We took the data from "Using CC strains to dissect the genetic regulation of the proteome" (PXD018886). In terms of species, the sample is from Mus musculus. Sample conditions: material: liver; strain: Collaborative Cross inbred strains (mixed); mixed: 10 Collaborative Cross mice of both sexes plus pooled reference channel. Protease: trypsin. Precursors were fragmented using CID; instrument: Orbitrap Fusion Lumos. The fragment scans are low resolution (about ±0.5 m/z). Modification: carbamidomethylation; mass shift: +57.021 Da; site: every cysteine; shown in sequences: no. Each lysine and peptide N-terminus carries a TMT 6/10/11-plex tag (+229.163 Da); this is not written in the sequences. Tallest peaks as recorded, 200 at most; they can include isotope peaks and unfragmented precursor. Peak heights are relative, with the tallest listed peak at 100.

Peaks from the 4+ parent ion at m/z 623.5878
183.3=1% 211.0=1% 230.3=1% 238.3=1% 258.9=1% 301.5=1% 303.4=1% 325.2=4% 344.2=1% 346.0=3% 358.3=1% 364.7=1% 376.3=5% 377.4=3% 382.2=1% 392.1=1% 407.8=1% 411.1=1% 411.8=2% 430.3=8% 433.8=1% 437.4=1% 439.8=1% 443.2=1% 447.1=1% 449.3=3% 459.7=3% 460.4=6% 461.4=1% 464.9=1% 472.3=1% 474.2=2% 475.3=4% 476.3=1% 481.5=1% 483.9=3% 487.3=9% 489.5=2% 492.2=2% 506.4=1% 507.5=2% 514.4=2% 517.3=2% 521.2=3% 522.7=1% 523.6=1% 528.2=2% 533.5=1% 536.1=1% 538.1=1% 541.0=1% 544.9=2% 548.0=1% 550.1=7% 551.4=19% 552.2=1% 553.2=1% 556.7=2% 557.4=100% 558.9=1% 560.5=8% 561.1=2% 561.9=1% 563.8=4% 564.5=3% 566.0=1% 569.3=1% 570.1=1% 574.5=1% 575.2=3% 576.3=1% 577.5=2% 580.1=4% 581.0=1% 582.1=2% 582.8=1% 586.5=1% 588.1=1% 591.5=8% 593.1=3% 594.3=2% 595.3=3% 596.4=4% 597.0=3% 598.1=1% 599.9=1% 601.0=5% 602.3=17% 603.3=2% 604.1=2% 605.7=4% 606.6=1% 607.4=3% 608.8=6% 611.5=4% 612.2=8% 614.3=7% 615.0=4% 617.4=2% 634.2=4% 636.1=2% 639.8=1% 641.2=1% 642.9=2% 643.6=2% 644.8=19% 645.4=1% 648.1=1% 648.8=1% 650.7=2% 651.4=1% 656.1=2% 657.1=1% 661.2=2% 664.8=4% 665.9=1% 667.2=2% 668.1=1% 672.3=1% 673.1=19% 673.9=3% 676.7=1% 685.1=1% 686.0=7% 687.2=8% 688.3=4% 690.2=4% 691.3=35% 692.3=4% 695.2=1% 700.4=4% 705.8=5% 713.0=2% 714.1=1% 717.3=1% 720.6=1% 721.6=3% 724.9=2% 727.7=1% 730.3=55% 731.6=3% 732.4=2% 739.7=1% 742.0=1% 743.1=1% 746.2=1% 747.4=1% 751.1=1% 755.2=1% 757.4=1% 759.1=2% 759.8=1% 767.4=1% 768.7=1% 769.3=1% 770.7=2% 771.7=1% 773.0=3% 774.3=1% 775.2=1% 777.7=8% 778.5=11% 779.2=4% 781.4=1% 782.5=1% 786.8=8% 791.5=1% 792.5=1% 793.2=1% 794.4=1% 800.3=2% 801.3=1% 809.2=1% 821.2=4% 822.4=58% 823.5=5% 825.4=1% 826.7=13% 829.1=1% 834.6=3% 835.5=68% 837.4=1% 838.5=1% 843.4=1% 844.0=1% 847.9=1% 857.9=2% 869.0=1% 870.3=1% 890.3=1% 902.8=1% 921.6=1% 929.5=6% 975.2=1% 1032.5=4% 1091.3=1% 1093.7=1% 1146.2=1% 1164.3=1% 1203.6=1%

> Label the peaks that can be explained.
* 475.3 = y3
* 476.3 = y3 13C
* 487.3 = y10 3+
* 521.2 = b2
* 551.4 = y12-H2O 3+
* 557.4 = y12 3+
* 602.3 = b9 2+
* 634.2 = b3
* 644.8 = y8 2+
* 673.1 = y9 2+ or b4-H2O
* 687.2 = y5
* 688.3 = y5 13C
* 691.3 = b4
* 692.3 = b4 13C
* 730.3 = y10 2+
* 777.7 = y11-H2O 2+
* 822.4 = b5
* 823.5 = b5 13C
* 826.7 = y12-H2O 2+ or y12-NH3 2+
* 835.5 = y12 2+
* 929.5 = y14 2+
* 1032.5 = b7

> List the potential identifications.
  QYLGMPINGPFKPDHYR - confident, 99%